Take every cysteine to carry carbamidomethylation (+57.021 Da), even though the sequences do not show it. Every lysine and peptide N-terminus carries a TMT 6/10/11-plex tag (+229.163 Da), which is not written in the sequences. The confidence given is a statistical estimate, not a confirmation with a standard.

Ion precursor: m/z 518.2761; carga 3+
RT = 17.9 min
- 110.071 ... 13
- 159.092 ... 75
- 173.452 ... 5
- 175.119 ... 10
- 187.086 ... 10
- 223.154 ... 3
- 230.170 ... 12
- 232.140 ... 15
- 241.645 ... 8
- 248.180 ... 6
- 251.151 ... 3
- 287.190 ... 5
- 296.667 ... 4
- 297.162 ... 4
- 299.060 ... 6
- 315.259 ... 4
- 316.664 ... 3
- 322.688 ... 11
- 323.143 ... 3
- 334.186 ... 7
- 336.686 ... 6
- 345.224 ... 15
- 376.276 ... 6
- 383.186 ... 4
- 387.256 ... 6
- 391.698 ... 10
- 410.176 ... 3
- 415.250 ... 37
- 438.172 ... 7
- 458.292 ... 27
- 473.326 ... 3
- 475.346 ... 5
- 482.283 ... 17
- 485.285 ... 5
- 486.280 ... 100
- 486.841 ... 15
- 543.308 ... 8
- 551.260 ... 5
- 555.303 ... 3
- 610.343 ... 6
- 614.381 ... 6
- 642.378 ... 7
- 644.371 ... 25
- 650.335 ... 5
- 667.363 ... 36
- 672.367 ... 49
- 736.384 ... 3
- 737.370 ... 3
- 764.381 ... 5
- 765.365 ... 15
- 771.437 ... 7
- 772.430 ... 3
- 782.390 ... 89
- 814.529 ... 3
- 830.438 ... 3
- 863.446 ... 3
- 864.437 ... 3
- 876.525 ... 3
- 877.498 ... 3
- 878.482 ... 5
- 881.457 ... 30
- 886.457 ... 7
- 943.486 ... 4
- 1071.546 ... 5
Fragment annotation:
  110.071 immonium H
  159.092 immonium W
  175.119 y1
  223.154 int HI-CO
  230.170 whole tag
  232.140 y2
  241.645 y4^2+
  251.151 int HI
  287.190 b1
  297.162 y5-NH3^2+
  323.143 int GQH
  334.186 y6^2+
  345.224 y3
  383.186 y7-NH3^2+
  387.256 a2
  391.698 y7^2+
  415.250 b2
  438.172 int N[Deamidated]GQH
  458.292 a3
  482.283 y4
  610.343 y5
  644.371 a4
  650.335 y6-NH3
  667.363 y6
  672.367 b4
  765.365 y7-NH3
  771.437 b5
  782.390 y7
  864.437 y8-NH3
  881.457 y8
  886.457 b6
  943.486 b7
  1071.546 b8
Assignment: GQAWVN[Deamidated]GQHIGR
Confidence: almost certain
PTMs: deamidation on N6
Elemental formula: C65[13C]4H106N21[15N]O19
Theoretical neutral mass: 1551.8109 Da
Mass error: -2.9 ppm
Explained intensity: 69%
Cleavages seen: 10 of 11
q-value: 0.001

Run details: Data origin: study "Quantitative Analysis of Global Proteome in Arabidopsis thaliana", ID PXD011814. Sampled organism(s): Arabidopsis thaliana. Quantitative proteomics of Arabidopsis thaliana seedlings comparing the gr1 mutant with wild type. Samples were TMT 6-plex labelled, pooled and fractionated by high pH reverse-phase HPLC, so each run is one fraction of the mixed sample. Conditions of this sample: material: seedling. Enzyme used for proteolysis: trypsin. Instrument used: Q Exactive. Fragmentation used: HCD.